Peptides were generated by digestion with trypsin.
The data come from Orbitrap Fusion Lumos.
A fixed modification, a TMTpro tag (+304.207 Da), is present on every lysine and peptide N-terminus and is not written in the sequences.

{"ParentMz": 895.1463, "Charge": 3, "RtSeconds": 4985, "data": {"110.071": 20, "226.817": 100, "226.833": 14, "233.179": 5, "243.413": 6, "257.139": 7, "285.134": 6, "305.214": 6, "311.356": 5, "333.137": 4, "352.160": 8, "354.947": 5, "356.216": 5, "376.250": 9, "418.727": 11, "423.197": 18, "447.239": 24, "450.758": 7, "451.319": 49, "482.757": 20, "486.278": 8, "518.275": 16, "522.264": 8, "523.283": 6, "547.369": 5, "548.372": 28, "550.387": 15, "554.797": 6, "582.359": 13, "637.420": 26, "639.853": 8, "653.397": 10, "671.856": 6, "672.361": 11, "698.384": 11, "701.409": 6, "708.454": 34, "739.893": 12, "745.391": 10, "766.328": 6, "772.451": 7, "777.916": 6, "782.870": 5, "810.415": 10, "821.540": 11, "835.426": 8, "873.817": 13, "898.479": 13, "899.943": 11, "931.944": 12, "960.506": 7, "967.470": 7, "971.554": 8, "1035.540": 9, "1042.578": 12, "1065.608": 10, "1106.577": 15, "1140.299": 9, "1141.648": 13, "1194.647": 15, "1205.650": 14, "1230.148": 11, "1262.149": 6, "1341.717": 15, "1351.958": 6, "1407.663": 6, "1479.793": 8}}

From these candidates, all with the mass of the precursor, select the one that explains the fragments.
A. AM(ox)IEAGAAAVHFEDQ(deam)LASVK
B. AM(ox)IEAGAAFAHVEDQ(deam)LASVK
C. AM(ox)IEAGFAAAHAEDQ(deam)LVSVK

A
Totals of matched b and y ions: 17 for A, 12 for B and 5 for C.

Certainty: 95%
Interpreted peaks: 451.32 y1; 708.45 y4; 637.42 y3; 110.07 imm H; 1341.72 y9; 1106.58 b9; 550.39 y2; 1194.65 y8; 1205.65 b10; 1141.65 b10-CH4SO; 873.82 precursor-CH4SO³⁺; 1042.58 b9-CH4SO; 931.94 b15²⁺; 739.89 y10²⁺; 821.54 y5; 745.39 b12²⁺; 1065.61 y7; 376.25 b1; 1035.54 b8; 772.45 b5-CH4SO; 671.86 b11²⁺; 305.21 whole tag; 701.41 b4-CH4SO; 523.28 b2